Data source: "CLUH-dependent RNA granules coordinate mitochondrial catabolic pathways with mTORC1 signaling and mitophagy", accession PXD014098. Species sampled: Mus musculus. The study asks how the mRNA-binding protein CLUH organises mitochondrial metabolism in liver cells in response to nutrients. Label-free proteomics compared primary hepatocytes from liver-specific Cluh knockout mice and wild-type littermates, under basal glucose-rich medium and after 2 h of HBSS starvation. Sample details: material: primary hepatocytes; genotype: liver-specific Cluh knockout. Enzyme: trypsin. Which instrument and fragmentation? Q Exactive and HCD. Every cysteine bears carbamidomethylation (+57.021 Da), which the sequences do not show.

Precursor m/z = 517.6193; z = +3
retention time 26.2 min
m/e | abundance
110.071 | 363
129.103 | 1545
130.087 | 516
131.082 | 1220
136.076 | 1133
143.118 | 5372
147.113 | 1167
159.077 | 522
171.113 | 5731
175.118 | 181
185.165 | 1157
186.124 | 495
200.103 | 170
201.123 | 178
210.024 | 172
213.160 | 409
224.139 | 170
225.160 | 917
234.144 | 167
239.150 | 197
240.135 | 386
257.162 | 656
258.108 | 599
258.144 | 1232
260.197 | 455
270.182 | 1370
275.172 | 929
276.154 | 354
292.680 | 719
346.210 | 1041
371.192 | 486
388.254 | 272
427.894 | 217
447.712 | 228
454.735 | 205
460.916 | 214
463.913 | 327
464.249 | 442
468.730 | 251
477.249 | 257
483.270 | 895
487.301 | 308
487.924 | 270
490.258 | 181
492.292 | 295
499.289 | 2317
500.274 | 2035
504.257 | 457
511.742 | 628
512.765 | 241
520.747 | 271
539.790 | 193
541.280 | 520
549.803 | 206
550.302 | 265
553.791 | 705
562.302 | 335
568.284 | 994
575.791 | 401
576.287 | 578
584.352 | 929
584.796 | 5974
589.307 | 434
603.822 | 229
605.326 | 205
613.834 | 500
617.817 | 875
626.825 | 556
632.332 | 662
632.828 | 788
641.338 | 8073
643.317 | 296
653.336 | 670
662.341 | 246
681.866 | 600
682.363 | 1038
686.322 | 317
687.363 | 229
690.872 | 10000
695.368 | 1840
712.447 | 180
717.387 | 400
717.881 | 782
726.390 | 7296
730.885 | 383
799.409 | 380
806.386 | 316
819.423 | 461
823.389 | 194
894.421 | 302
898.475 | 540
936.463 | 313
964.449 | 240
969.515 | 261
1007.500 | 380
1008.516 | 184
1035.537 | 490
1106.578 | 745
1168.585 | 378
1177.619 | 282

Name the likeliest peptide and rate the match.
VAVLSQNRAEHAQK (99%)

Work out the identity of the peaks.
imm(H) (110.071) | y1-H2O (129.103) | y1-NH3 (130.087) | a2 (143.118) | y1 (147.113) | b2 (171.113) | internal VL-CO (185.165) | internal AQ (200.103) | internal LS (201.123) | internal VL (213.160) | y2-H2O (257.162) | y2-NH3 (258.144) | b3 (270.182) | y2 (275.172) | y3 (346.210) | y11 3+ (427.894) | y12 3+ (460.916) | y8 2+ (477.249) | y4 (483.270) | y9 2+ (541.280) | y10-H2O 2+ (575.791) | y10-NH3 2+ (576.287) | y10 2+ (584.796) | y11-H2O 2+ (632.332) | y11-NH3 2+ (632.828) | y11 2+ (641.338) | y12-H2O 2+ (681.866) | y12-NH3 2+ (682.363) | y12 2+ (690.872) | b7-NH3 (695.368) | y13-H2O 2+ (717.387) | y13-NH3 2+ (717.881) | y13 2+ (726.390) | y8-NH3 (936.463) | y10 (1168.585)